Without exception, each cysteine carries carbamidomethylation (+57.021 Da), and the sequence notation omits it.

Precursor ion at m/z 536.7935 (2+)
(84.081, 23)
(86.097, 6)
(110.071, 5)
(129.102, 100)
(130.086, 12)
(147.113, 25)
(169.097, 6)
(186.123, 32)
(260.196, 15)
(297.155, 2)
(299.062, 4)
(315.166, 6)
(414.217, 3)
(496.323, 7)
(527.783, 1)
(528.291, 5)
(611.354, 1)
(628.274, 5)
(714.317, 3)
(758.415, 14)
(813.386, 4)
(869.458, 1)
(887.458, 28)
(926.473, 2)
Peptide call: GKEFDHVLK
Certainty: almost certain
Alternatives: -
Elemental formula: C49H77N13O14
Mass error: +1.1 ppm
Explained intensity: 94%
Protein match: Aspartate ammonia-lyase (aspA, Q88C45)
Location: 183-191
Species: Pseudomonas putida
Neutral mass: 1071.572 Da
Residues the ladder does not order: G1-K2
Ions assigned:
(84.081, 23) [immonium K-NH3]
(86.097, 6) [immonium L/I]
(110.071, 5) [immonium H]
(129.102, 100) [y1-H2O]
(130.086, 12) [y1-NH3]
(147.113, 25) [y1]
(169.097, 6) [b2-NH3]
(186.123, 32) [b2]
(260.196, 15) [y2]
(297.155, 2) [b3-H2O]
(299.062, 4) [unassigned]
(315.166, 6) [b3]
(414.217, 3) [unassigned]
(496.323, 7) [y4]
(527.783, 1) [prec-H2O^2+]
(528.291, 5) [unassigned]
(611.354, 1) [y5]
(628.274, 5) [unassigned]
(714.317, 3) [b6]
(758.415, 14) [y6]
(813.386, 4) [b7]
(869.458, 1) [y7-H2O]
(887.458, 28) [y7]
(926.473, 2) [b8]

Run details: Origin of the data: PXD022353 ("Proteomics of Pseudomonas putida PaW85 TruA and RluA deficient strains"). Organism: Pseudomonas putida KT2440. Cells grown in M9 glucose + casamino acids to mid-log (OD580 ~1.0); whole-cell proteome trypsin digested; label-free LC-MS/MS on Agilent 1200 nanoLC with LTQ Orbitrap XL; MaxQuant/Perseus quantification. Proteins were proteolysed with trypsin. The mass spectrometer was LTQ Orbitrap XL.